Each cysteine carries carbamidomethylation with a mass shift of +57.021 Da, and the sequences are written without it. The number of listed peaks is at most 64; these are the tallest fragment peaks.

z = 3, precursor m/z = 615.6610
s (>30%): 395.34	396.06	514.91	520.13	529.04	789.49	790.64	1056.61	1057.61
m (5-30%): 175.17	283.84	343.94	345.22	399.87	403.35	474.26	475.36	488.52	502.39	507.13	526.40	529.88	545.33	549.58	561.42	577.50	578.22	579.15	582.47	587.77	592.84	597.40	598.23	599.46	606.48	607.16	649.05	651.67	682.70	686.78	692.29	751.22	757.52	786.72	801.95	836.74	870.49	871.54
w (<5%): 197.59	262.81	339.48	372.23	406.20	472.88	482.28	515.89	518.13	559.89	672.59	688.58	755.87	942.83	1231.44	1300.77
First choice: TLHEIYLWPFAEGIR (0.99)
Modifications: none; Chemical formula: C89H129N21O22; Calculated monoisotopic mass: 1843.9621 Da; Error: -0.5 ppm; Explained intensity: 53%; Backbone bonds with an ion: 8 of 14; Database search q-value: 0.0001; Neutral mass: 1843.961 Da; Residues whose order the peaks leave open: T1-Y6, G13-I14
Peak annotations: y1 (175.17) | y3 (345.22) | y7++ (395.34) | y4 (474.26) | y8++ (488.52) | b8++ (529.04) | y5 (545.33) | b9++ (577.50) | b11++ (686.78) | y6 (692.29) | b12++ (751.22) | b6 (757.52) | y7 (789.49) | y7 13C (790.64) | b7 (870.49) | b8 (1056.61) | b10 (1300.77)

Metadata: The material is from Verticillium longisporum. Sample details: strain: Vl43; material: culture supernatant (exoproteome); medium: simulated xylem medium; time: 4 days in test medium after 4 days pre-culture. Proteolysis: trypsin. The instrument in this experiment was LTQ Orbitrap Velos; ions were fragmented by CID. Low-resolution MS/MS; allow 0.5 m/z on fragment masses.